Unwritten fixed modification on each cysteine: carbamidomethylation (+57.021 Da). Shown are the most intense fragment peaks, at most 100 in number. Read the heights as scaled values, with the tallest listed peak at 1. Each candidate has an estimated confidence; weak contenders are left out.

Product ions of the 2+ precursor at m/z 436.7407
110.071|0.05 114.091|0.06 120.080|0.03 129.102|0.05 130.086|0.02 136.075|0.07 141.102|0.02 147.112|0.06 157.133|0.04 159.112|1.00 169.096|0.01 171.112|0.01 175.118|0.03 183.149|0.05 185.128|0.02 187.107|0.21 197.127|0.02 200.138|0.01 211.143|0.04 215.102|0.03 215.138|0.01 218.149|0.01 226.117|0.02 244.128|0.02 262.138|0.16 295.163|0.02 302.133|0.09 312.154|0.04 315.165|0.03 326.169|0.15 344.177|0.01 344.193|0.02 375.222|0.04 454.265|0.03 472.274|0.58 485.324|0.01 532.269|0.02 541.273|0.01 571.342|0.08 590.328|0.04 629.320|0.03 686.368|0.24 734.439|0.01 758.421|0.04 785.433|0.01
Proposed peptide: SVDVPLDK
Conf.: 0.99
Chemical formula: C38H65N9O14 | Calculated mass: 871.4651 Da | Backbone bonds with an ion: 7 of 7 | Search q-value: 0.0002 | From protein: 60S ribosomal protein L27 (LOC116301138, A0A6P8IGQ3) | Precursor neutral mass: 871.467 Da | Peptide ends: one end was not made by the enzyme
Peak identities: {"129.102": "y1-18", "130.086": "y1-17", "147.112": "y1", "159.112": "a2", "169.096": "b2-18", "183.149": "int PL-28", "187.107": "b2", "197.127": "int VP", "211.143": "int PL", "215.102": "int VD", "244.128": "y2-18", "262.138": "y2", "302.133": "b3", "312.154": "int DVP", "326.169": "int PLD", "375.222": "y3", "454.265": "y4-18", "472.274": "y4", "571.342": "y5", "686.368": "y6", "785.433": "y7"}

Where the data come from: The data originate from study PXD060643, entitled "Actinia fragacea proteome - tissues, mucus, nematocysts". The analysed material came from Actinia fragacea. The sample: extract: SDT buffer protein extract, trypsin digest. Proteolytic enzyme: trypsin. Data acquired on Q Exactive HF.